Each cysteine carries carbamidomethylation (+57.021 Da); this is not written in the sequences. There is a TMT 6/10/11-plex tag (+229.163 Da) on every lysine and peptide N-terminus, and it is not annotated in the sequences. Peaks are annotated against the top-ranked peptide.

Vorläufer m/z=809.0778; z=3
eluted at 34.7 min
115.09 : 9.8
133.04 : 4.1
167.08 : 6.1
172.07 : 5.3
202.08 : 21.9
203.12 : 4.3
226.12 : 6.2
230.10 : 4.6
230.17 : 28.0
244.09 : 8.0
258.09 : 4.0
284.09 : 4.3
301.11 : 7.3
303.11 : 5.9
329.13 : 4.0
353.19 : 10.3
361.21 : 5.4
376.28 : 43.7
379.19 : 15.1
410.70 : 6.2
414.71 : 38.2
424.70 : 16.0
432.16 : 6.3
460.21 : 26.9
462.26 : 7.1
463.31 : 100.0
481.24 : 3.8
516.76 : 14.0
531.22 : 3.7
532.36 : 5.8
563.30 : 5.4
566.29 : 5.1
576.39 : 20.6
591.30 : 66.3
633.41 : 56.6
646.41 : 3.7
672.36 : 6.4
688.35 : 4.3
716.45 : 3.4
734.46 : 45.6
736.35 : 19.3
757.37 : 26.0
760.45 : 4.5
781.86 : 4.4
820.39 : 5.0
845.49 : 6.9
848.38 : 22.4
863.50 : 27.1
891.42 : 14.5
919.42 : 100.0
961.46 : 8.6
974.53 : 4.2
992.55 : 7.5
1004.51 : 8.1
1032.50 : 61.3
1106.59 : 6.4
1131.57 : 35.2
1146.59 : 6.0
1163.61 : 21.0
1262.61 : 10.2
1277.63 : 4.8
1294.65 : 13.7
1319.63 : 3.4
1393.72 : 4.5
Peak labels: 133.04 C(cam) immonium | 172.07 internal GN | 230.10 internal PC-CO | 230.17 intact tag | 244.09 internal NE | 258.09 internal PC | 301.11 internal GNE | 303.11 internal MGN | 329.13 internal PCA | 361.21 b1 | 376.28 y1 | 432.16 internal MGNE | 462.26 b2 | 463.31 y2 | 563.30 a3 | 576.39 y3 | 591.30 b3 | 633.41 y4 | 688.35 b4 | 716.45 y5-H2O | 734.46 y5 | 820.39 a5 | 845.49 y6-H2O | 848.38 b5 | 863.50 y6 | 891.42 a6 | 919.42 b6 | 974.53 y7-H2O | 992.55 y7 | 1004.51 a7 | 1032.50 b7 | 1106.59 y8 | 1131.57 b8 | 1146.59 y9-NH3 | 1163.61 y9 | 1262.61 b9 | 1277.63 y10-NH3 | 1294.65 y10 | 1319.63 b10 | 1393.72 y11
Peptide: MTEPCAIVMGNEETGISK
ID confidence: 99%
Molecular formula: C96[13C]8H175N23[15N]2O34S3 | Intensity explained: 75% | Bonds covered: 17 of 17 | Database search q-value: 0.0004 | Observed mass: 2424.212 Da

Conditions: Organism: Chryseobacterium sp. P567. Recorded for this sample: strain: WX1; material: cells; time: 24 h; medium: doxycycline degradation medium. Digestion of the proteins employed trypsin. Acquisition details: instrument Orbitrap Exploris 480, fragmentation HCD.